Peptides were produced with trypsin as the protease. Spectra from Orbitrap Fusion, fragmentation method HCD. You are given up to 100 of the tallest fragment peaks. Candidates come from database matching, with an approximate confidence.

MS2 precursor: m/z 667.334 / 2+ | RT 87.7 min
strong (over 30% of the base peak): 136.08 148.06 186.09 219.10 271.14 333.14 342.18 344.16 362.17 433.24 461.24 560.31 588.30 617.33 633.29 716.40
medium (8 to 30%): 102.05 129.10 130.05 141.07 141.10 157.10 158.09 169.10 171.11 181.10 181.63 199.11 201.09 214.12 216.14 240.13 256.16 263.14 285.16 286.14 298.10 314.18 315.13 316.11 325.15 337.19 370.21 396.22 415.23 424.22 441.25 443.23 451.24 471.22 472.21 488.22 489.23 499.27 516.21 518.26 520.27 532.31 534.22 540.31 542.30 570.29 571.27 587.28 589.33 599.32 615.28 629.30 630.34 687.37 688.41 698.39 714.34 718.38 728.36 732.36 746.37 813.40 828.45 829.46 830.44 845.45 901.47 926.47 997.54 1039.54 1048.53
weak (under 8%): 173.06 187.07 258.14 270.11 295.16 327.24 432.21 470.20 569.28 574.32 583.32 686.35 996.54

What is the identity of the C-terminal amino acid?
Glutamate, i.e. E.

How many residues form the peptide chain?
13 amino acid residues.

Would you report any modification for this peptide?
No, nothing to report.

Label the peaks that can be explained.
{"102.05": "imm E", "130.05": "y1-H2O", "136.08": "imm Y", "148.06": "y1", "173.06": "b2", "201.09": "y2-H2O", "219.10": "y2", "256.16": "internal VVG", "258.14": "a3", "271.14": "internal GVN", "285.16": "internal VNA", "286.14": "b3", "315.13": "y3-H2O", "316.11": "y3-NH3", "333.14": "y3", "342.18": "internal GVNA", "344.16": "internal PTY-H2O", "362.17": "internal PTY", "370.21": "internal VGVN", "432.21": "y4", "461.24": "internal PTYV", "471.22": "y5-H2O", "472.21": "y5-NH3", "489.23": "y5", "560.31": "internal PTYVV", "570.29": "y6-H2O", "571.27": "y6-NH3", "588.30": "y6", "617.33": "internal PTYVVG", "629.30": "b6-H2O", "687.37": "y7", "718.38": "a7", "728.36": "b7-H2O", "746.37": "b7", "845.45": "b8", "1048.53": "y10"}

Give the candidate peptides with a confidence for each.
GDIPTYVVGVNAE [very high]